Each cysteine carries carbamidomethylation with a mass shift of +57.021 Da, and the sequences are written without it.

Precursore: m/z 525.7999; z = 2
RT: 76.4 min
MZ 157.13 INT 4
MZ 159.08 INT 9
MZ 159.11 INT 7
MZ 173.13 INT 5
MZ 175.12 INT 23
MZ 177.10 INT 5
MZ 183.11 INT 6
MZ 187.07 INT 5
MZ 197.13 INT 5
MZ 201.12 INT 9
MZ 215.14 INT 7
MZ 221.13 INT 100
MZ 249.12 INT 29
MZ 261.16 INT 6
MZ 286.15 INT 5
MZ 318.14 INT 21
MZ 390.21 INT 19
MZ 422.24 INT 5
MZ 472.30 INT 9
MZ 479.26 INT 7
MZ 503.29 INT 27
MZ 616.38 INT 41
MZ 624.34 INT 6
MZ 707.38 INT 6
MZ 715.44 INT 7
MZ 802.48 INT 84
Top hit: TFSVLLSQR (very strong)
Mods: none | Intensity explained: 82% | Bonds covered: 6 of 8 | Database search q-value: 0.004 | Source protein: chitin synthase (THAPSDRAFT_28825, B8C4Q2) | Cleavage: one end was not made by the enzyme
Peak labels:
173.13 → LS-CO internal
175.12 → y1
183.11 → LS-H2O internal
201.12 → LS internal
221.13 → a2
249.12 → b2
286.15 → y2-NH3
318.14 → b3-H2O
390.21 → y3
503.29 → y4
616.38 → y5
715.44 → y6
802.48 → y7

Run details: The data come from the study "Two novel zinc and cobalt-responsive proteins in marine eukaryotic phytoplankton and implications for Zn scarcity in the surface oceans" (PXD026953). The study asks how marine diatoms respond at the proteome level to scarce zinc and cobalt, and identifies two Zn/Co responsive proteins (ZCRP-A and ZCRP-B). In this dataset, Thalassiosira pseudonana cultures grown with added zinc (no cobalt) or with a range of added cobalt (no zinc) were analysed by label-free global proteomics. Proteolysis: trypsin. Measured on Q Exactive.